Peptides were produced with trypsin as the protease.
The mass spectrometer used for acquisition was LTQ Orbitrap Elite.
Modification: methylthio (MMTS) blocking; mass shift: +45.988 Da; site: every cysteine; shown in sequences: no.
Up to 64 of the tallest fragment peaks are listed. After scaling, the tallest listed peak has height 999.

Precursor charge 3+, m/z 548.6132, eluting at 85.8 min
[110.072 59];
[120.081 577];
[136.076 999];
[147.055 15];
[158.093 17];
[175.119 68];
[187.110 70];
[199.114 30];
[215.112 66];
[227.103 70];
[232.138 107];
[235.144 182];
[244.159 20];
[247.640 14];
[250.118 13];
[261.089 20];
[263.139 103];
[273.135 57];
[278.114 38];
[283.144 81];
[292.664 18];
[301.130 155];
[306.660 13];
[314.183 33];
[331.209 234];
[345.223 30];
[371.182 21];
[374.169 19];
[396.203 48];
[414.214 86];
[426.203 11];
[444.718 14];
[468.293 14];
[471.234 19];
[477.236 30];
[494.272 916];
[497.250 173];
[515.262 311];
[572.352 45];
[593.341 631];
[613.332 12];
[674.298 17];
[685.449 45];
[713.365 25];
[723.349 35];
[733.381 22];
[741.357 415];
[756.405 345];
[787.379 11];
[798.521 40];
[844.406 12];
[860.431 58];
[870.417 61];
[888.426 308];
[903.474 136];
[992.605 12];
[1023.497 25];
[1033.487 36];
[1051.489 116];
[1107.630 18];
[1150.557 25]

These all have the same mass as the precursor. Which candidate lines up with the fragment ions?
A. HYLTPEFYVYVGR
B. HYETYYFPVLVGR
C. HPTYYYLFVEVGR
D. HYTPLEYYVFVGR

A, HYLTPEFYVYVGR. Ion types: b and y; matched: 18 for A, 4 for B, 4 for C and 9 for D.

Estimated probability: 99%
Explained peaks: 175.119: y1, 232.138: y2, 331.209: y3, 494.272: y4, 247.640: y4 2+, 593.341: y5, 756.405: y6, 903.474: y7, 301.130: b2, 414.214: b3, 515.262: b4, 306.660: b5 2+, 741.357: b6, 371.182: b6 2+, 888.426: b7, 444.718: b7 2+, 1051.489: b8, 1150.557: b9, 158.093: y1-NH3, 215.112: y2-NH3, 314.183: y3-NH3, 396.203: b3-H2O, 497.250: b4-H2O, 723.349: b6-H2O, 870.417: b7-H2O, 1033.487: b8-H2O, 273.135: a2, 713.365: a6, 860.431: a7, 1023.497: a8, 227.103: int(PE), 235.144: int(YV-CO), 263.139: int(YV), 374.169: int(PEF), 426.203: int(YVY), 110.072: Imm-H, 120.081: Imm-F, 136.076: Imm-Y